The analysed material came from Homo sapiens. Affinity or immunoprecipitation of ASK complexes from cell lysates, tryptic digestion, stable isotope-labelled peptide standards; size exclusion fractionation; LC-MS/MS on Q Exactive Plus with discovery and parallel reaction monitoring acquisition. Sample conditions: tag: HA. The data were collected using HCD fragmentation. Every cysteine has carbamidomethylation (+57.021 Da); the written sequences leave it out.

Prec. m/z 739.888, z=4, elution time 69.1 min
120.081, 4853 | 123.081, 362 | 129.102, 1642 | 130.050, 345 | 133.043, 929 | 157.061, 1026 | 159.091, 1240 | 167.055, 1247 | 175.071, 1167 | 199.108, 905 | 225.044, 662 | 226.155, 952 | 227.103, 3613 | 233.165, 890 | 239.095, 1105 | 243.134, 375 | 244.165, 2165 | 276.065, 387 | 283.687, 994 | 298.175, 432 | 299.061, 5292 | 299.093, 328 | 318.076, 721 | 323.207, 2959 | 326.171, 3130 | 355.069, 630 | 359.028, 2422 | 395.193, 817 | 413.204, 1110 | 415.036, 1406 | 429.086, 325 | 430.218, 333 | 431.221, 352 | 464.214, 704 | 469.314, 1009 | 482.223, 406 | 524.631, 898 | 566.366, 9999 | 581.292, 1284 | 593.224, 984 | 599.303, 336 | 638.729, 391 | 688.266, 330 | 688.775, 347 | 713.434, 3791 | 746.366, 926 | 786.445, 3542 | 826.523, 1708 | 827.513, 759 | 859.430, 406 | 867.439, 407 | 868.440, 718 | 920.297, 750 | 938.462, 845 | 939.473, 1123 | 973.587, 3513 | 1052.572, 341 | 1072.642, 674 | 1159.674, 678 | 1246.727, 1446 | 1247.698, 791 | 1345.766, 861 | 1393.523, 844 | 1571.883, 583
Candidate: TPPPCPRCPAPELLGGPSVFLFPPKPK - good, 90%
PTMs: only the fixed ones | Intensity explained: 42% | Protein match: Immunoglobulin heavy constant gamma 3 (IGHG3, P01860) | Observed mass: 2955.523 Da | Residues whose order the peaks leave open: T1-P2, P3-V19, P24-K25, P26-K27
Labelled peaks: 120.081 imm. F | 129.102 y1-H2O | 133.043 imm. C(cam) | 199.108 b2 | 226.155 y2-H2O | 244.165 y2 | 283.687 y5²⁺ | 323.207 PPK internal | 395.193 b7-NH3²⁺ | 469.314 y4 | 566.366 y5 | 713.434 y6 | 826.523 y7 | 973.587 y8